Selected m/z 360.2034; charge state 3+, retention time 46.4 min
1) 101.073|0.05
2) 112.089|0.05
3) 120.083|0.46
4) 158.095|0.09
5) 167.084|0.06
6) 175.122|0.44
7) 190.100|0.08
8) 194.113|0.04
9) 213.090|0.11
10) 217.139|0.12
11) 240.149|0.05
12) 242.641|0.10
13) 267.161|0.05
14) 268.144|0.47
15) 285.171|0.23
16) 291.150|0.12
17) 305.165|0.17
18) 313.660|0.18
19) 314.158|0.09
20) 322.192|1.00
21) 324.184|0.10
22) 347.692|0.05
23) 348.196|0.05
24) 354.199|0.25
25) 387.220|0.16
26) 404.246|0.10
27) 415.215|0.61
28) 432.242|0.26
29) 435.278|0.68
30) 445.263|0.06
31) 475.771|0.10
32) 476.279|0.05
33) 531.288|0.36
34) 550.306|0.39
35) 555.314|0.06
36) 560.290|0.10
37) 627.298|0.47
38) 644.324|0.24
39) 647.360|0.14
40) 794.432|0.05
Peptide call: QRFPDIFR (high)
Modified residues: none
Chemical formula: C50H75N15O12
Error: +15.2 ppm
Matched intensity: 81%
Bonds covered: 7 of 7
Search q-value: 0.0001
Protein: Thymidylate kinase (tmk, A0A1D2KF56)
Species: Brochothrix thermosphacta
Observed mass: 1077.588 Da
Identified fragments:
1) 101.073|0.05 <a1>
2) 112.089|0.05 <imm R-NH3>
3) 120.083|0.46 <imm F>
4) 158.095|0.09 <y1-NH3>
5) 167.084|0.06 <?>
6) 175.122|0.44 <y1>
7) 190.100|0.08 <?>
8) 194.113|0.04 <?>
9) 213.090|0.11 <PD internal>
10) 217.139|0.12 <?>
11) 240.149|0.05 <?>
12) 242.641|0.10 <?>
13) 267.161|0.05 <b2-H2O>
14) 268.144|0.47 <b2-NH3>
15) 285.171|0.23 <b2>
16) 291.150|0.12 <?>
17) 305.165|0.17 <y2-NH3>
18) 313.660|0.18 <b5-H2O^2>
19) 314.158|0.09 <?>
20) 322.192|1.00 <y2>
21) 324.184|0.10 <y5^2>
22) 347.692|0.05 <?>
23) 348.196|0.05 <?>
24) 354.199|0.25 <prec-H2O^3>
25) 387.220|0.16 <?>
26) 404.246|0.10 <a3>
27) 415.215|0.61 <b3-NH3>
28) 432.242|0.26 <b3>
29) 435.278|0.68 <y3>
30) 445.263|0.06 <?>
31) 475.771|0.10 <y7^2>
32) 476.279|0.05 <?>
33) 531.288|0.36 <?>
34) 550.306|0.39 <y4>
35) 555.314|0.06 <?>
36) 560.290|0.10 <?>
37) 627.298|0.47 <b5-NH3>
38) 644.324|0.24 <b5>
39) 647.360|0.14 <y5>
40) 794.432|0.05 <y6>

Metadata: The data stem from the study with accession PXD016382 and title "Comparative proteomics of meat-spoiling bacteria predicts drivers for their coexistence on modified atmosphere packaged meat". Conditions of this sample: material: bacterial cells; medium: meat simulation medium; time: exponential growth phase. Proteolysis was carried out with trypsin. Instrument = Q Exactive HF-X; fragmentation = HCD.